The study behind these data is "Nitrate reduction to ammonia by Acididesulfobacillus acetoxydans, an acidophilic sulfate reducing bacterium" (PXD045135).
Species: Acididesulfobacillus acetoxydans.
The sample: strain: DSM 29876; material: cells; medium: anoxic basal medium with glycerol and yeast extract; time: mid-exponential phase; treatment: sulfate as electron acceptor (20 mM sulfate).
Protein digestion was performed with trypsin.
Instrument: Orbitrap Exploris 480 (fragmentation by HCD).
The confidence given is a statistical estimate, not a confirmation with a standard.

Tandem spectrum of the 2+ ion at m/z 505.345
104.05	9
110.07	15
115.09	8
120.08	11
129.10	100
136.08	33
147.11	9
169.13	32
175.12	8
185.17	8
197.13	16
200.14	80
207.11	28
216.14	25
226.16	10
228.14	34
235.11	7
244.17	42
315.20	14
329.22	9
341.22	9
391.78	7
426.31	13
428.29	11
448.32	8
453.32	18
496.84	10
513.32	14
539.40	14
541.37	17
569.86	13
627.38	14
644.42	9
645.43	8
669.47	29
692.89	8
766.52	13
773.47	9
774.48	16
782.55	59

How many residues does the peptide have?
9 amino acid residues.

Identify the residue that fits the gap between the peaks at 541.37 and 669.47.
The gap amounts to 128.10; the matching residue is lysine (K) at residue mass 128.09.

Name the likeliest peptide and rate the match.
NILKIIAPK
Match confidence: confident

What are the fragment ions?
147.11 is y1 | 244.17 is y2 | 315.20 is y3 | 428.29 is y4 | 541.37 is y5 | 669.47 is y6 | 782.55 is y7 | 391.78 is y7²⁺ | 448.32 is y8²⁺ | 228.14 is b2 | 341.22 is b3 | 766.52 is b7 | 129.10 is y1-H2O | 226.16 is b4-H2O²⁺ | 200.14 is a2 | 496.84 is precursor-NH3²⁺ | 426.31 is KIIA internal

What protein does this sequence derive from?
4Fe-4S ferredoxin-type, iron-sulphur binding domain protein (DEACI_2849, A0A8S0XC87), residues 415 to 423.

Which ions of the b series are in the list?
b2, b3 and b7.

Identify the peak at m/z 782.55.
The m/z 782.55 peak is y7, meaning the last 7 residues (LKIIAPK), charge 1+.